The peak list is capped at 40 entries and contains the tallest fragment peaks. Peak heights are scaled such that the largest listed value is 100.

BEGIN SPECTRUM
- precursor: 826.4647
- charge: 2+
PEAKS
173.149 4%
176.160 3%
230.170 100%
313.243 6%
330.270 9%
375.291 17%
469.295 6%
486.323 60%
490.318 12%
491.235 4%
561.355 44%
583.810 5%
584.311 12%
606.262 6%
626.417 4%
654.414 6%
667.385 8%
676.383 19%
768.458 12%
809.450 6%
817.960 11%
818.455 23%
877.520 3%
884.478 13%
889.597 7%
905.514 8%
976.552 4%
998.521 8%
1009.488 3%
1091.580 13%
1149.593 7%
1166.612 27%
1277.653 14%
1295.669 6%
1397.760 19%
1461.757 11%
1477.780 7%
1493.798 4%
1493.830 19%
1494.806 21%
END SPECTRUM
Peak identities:
ion	m/z
y2 +NK[+229.1629]	490.318
y3 +A	561.355
y4 +D	676.383
y6 +HA	884.478
y7 +N	998.521
y9 +PA	1166.612
y9 2+	583.810
b2 +K[+229.1629]Q	486.323
b4 +PA	654.414
b5 +N	768.458
b6 +H	905.514
b7 +A	976.552
b8 +D	1091.580
y9-NH3	1149.593
y10-NH3	1277.653
b2-NH3	469.295
a1	330.270
a4	626.417
a6	877.520
precursor-NH3 2+	817.960
internal PANHA	491.235
internal PANHAD	606.262
cleaved tag	230.170
Call: K[+229.1629]QPANHADANK[+229.1629]
How sure: 65%
Other candidates: [+229.1629]-KQPANHADANK[+229.1629] [25%]
Positional isomers that this scan does not fully resolve.
Precursor neutral mass: 1650.915 Da

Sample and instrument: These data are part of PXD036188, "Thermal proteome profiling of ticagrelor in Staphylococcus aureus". The sample is from Staphylococcus aureus. Recorded for this sample: tmt mix: ticagrelor doses and temperatures (2D thermal proteome profiling). Protein digestion was performed with trypsin. Note that the instrument was Q Exactive.